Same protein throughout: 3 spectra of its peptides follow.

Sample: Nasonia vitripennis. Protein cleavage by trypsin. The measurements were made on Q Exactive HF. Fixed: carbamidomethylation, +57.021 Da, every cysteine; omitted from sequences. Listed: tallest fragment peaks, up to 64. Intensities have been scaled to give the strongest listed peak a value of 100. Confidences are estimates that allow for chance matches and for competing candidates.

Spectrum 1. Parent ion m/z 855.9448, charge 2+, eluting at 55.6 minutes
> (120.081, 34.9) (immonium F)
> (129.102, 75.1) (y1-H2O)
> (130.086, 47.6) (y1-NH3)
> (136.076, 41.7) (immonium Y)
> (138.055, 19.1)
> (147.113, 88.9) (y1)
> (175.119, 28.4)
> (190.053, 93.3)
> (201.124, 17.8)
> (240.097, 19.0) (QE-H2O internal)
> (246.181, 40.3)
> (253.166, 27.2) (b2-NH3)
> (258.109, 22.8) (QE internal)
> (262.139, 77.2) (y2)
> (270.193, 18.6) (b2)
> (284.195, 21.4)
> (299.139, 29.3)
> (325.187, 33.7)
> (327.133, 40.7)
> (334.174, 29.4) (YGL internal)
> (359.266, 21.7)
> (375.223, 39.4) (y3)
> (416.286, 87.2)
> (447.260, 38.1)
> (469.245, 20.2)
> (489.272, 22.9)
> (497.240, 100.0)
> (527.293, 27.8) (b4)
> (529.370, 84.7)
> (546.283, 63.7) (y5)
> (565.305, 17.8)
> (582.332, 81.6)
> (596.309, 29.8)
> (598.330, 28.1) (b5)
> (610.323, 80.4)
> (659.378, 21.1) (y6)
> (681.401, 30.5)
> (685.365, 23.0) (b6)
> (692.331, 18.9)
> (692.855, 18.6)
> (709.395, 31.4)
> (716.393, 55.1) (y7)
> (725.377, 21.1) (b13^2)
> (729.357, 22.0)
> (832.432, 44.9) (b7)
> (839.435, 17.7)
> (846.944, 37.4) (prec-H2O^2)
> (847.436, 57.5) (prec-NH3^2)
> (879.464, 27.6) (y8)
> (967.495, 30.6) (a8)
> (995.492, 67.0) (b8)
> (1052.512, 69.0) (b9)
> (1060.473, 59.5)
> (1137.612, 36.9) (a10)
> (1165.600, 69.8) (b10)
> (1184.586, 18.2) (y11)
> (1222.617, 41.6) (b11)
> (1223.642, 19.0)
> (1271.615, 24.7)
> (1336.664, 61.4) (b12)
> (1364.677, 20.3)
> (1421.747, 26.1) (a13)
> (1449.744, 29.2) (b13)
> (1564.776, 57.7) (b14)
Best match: LRQEASFYGLGNLDK, 99%

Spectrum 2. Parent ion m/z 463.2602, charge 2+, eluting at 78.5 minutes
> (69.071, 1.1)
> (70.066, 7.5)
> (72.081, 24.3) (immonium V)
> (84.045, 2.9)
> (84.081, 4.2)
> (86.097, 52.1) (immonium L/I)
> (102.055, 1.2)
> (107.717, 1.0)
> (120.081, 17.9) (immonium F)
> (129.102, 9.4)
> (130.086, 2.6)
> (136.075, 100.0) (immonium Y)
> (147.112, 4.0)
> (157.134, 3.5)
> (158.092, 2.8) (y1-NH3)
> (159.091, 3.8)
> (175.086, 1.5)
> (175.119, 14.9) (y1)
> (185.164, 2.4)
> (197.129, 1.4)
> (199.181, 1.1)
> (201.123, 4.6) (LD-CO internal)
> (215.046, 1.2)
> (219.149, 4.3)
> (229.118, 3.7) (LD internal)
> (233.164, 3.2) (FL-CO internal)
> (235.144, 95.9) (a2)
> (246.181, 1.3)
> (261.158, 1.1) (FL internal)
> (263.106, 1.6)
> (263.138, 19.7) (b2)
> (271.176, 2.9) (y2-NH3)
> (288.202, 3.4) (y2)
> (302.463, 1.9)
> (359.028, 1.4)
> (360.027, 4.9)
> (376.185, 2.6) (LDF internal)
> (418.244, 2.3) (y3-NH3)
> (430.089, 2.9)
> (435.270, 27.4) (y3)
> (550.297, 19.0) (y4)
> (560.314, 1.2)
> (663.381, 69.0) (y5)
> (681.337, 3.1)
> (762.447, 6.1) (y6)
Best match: YVLDFLR, 99%

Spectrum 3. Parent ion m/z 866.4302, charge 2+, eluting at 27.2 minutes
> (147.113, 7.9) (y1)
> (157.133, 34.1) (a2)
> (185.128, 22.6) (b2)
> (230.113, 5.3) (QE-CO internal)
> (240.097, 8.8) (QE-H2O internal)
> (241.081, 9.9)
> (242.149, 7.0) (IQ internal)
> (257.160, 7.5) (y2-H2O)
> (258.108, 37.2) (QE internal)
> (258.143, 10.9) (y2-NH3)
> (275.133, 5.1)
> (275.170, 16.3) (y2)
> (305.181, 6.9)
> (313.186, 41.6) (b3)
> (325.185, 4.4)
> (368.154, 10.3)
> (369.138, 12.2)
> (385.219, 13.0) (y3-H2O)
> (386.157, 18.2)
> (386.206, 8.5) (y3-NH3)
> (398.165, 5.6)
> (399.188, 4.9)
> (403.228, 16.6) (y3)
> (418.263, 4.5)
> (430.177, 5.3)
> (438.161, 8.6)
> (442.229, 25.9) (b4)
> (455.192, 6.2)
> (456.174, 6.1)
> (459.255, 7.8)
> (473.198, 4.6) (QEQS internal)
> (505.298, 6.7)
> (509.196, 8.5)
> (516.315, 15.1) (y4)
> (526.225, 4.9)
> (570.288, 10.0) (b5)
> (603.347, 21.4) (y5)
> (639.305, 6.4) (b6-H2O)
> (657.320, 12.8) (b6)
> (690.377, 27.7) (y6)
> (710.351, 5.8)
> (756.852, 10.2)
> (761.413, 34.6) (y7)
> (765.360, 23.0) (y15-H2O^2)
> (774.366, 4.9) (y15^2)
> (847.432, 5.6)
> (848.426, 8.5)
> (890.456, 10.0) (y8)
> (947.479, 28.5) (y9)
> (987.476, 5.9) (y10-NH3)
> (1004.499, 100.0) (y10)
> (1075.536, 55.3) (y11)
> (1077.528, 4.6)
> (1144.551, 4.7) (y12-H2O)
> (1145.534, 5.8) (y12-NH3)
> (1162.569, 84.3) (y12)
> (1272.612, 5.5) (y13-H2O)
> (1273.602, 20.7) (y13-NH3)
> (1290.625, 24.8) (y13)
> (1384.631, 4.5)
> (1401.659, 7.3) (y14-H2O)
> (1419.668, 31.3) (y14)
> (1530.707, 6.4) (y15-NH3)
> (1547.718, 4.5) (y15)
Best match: AIQEQSAGGEASSLQQK, 99%

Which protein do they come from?
BTB domain-containing protein (100122525, A0A7M7IXL5).

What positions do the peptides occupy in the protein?
YVLDFLR (63-69), LRQEASFYGLGNLDK (85-99), AIQEQSAGGEASSLQQK (100-116).

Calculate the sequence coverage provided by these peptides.
39 of 240 residues (16%).